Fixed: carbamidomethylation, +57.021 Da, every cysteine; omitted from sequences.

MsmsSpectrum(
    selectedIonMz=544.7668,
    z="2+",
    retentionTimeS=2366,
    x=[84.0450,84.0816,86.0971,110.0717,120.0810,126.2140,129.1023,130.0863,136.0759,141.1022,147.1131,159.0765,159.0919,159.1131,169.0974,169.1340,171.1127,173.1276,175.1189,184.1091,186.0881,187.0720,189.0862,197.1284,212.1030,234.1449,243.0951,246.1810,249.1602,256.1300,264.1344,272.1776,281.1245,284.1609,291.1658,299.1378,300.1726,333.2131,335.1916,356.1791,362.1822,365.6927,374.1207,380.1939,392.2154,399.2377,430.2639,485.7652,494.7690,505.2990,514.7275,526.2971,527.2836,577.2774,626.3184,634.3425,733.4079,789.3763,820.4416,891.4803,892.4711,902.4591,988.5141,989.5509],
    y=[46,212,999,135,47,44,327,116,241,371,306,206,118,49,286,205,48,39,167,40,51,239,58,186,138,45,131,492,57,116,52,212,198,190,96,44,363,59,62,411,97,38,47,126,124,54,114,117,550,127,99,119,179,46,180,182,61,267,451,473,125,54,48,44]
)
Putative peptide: DALYYQTSK
ID confidence: secure, 99%
Mods: none | Molecular formula: C49H73N11O17 | Monoisotopic mass: 1087.5186 Da | Intensity explained: 30% | Bond coverage: 6 of 8 | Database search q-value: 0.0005 | Source protein: long-chain-fatty-acid--CoA ligase (Fatp1, E1JHE4) | Residues: 717-725 | Order not fixed by the main ion series: D1-A2, Y5-Q6
Ions assigned: 84.0450 = immonium Q-17; 84.0816 = immonium K-17; 86.0971 = immonium L/I; 129.1023 = y1-18; 130.0863 = y1-17; 136.0759 = immonium Y; 147.1131 = y1; 159.0765 = a2; 187.0720 = b2; 234.1449 = y2; 335.1916 = y3; 626.3184 = y5; 789.3763 = y6; 902.4591 = y7
Likely co-fragmented peptide: VPASVEITGSK (2+, m/z 544.30): 197.1284 = b2; 291.1658 = y3; 392.2154 = y4; 505.2990 = y5; 634.3425 = y6; 733.4079 = y7; 820.4416 = y8; 891.4803 = y9

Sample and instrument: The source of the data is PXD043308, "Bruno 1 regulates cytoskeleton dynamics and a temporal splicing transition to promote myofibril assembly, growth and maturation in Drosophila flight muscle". Origin (species): Drosophila melanogaster. Sample conditions: material: flight muscle. Proteolytic enzyme: trypsin. Tandem mass spectra were obtained on Q Exactive HF by means of HCD fragmentation.